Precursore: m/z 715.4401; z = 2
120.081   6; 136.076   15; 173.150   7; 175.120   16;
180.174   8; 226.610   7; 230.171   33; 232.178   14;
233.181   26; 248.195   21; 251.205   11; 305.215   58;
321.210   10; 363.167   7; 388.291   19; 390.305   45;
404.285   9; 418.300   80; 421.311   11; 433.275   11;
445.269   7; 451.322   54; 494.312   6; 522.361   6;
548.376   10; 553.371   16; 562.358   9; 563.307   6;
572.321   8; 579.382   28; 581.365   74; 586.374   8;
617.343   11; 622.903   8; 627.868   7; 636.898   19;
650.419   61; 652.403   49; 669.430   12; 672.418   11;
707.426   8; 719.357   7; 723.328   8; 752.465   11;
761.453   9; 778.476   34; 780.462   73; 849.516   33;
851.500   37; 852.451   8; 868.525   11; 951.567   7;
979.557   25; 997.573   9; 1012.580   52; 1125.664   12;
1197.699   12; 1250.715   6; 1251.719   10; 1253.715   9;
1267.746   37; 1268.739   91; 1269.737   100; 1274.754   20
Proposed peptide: [+304.2071]-LYAQAQK[+304.2071]
Estimated confidence: very high, 99%
Could also be: n/a
Modifications: a TMTpro tag on the N-terminus and a TMTpro tag on K7; Monoisotopic mass: 1428.8586 Da; Error: +4.9 ppm; From protein: Tight junction protein ZO-3 (Tjp3, Q9QXY1); Measured neutral mass: 1428.866 Da; Stretches of unproven order: none
Interpreted peaks:
- 451.322: y_1 +K[+304.2071]
- 579.382: y_2 +Q
- 650.419: y_3 +A
- 778.476: y_4 +Q
- 849.516: y_5 +A
- 1012.580: y_6 +Y
- 418.300: b_1 +[+304.2071]-L
- 581.365: b_2 +Y
- 652.403: b_3 +A
- 780.462: b_4 +Q
- 851.500: b_5 +A
- 979.557: b_6 +Q
- 562.358: y_2-NH3
- 761.453: y_4-NH3
- 390.305: a_1
- 553.371: a_2
- 752.465: a_4
- 951.567: a_6
- 363.167: internal-YAQ
- 136.076: immonium Y
- 305.215: whole tag

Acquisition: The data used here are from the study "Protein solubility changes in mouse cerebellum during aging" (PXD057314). Sample species: Mus musculus. Conditions of this sample: run type: fraction series; material: cerebellum; fraction: 20. Enzyme: trypsin. Note that the data were acquired on Orbitrap Exploris 480 with HCD fragmentation.